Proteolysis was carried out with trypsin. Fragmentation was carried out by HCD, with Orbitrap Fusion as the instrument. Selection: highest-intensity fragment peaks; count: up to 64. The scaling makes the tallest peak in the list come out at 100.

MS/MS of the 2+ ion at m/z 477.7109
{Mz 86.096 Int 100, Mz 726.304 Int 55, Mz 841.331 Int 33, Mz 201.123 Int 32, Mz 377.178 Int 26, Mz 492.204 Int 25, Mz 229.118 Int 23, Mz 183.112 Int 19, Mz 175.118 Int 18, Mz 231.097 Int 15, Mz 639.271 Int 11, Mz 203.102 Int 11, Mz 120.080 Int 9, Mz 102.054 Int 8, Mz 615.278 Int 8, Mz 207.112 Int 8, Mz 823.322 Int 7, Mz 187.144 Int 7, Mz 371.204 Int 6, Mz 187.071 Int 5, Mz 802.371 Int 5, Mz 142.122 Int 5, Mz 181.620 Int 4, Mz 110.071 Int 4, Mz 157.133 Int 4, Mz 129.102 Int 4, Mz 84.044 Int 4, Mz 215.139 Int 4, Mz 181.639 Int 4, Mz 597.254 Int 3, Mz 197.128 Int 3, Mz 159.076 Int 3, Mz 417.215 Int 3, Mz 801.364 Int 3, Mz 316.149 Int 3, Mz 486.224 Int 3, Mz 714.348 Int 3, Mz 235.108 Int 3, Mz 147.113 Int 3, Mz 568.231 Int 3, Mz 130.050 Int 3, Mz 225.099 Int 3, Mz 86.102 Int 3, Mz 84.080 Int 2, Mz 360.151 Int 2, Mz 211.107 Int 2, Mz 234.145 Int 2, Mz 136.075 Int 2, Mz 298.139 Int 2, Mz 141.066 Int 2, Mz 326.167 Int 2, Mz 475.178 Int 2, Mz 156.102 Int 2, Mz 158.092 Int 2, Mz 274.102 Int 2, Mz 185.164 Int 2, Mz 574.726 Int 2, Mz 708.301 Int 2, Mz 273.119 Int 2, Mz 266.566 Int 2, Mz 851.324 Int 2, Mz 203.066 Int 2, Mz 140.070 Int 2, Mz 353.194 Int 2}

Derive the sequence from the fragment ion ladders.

Neutral mass 953.407 Da (precursor m/z 477.7109, 2+).

With water plus a proton (19.018) as the starting point, the y ladder from the C-terminus reads:
y1 175.118: +156.100 = R
y3 377.178: +202.060 = a gap that could be A + M, or C + V, or D + S
y4 492.204: +115.026 = D
y5 639.271: +147.067 = F
y6 726.304: +87.033 = S
y7 841.331: +115.027 = D
Remaining mass between the last y ion and MH+: 113.08 = L/I

b series | from N-terminus | start H+ (1.007):
b2 229.118: +228.111 = a gap that could be D + L/I, or E + V, or M + P
b3 316.149: +87.031 = S

That gives LDSFD{202.060}R; these steps do not settle the rest. Mass does not tell L from I, so L stands for either.

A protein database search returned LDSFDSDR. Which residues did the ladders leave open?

202.060 = SD (calculated 202.059)
Whole peptide: calculated 953.409 Da, measured 953.407.

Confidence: 99%
Annotation:
86.10,L/I immonium
120.08,F immonium
158.09,y1-NH3
175.12,y1
201.12,a2
203.07,int. DS
207.11,int. SF-CO
211.11,b2-H2O
229.12,b2
235.11,int. SF
273.12,y2-NH3
298.14,b3-H2O
316.15,b3
360.15,y3-NH3
377.18,y3
475.18,y4-NH3
492.20,y4
639.27,y5
726.30,y6
823.32,y7-H2O
841.33,y7